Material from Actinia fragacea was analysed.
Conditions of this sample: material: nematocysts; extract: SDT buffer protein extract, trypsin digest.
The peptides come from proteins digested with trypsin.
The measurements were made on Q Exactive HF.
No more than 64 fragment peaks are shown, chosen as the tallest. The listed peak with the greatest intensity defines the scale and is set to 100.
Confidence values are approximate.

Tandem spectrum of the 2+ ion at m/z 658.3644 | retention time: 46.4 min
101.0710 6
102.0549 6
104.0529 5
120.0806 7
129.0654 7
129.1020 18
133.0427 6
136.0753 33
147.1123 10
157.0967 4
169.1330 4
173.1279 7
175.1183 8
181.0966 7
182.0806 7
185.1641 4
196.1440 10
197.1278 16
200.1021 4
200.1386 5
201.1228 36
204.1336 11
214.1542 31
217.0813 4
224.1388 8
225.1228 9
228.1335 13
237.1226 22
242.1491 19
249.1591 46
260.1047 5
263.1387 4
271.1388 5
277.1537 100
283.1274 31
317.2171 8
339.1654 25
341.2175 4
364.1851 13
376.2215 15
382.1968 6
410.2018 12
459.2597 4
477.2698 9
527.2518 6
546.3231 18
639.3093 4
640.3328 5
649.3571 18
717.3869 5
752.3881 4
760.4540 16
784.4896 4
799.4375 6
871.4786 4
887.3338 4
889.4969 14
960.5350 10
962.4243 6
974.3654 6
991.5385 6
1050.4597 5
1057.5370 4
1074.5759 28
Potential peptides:
1. QINAETITQLGK, probability 99%
Modified residues: none | Theoretical neutral mass: 1314.7143 Da | Precursor mass error: -0.1 ppm | Bonds covered: 8 of 11 | Source protein: RNA helicase aquarius-like (LOC116287995, A0A6P8H2E7) | Position in protein: 14-25 | Neutral mass: 1314.714 Da | Order not fixed by the main ion series: Q1-I2, T6-I7, T8-Q9
Labelled peaks:
147.1123  y1
204.1336  y2
317.2171  y3
546.3231  y5
760.4540  y7
889.4969  y8
960.5350  y9
1074.5759  y10
242.1491  b2
129.1020  y1-H2O
871.4786  y8-H2O
224.1388  b2-H2O
225.1228  b2-NH3
339.1654  b3-NH3
410.2018  b4-NH3
639.3093  b6-H2O
752.3881  b7-H2O
101.0710  a1
214.1542  a2
649.3571  parent-H2O++
102.0549  imm. E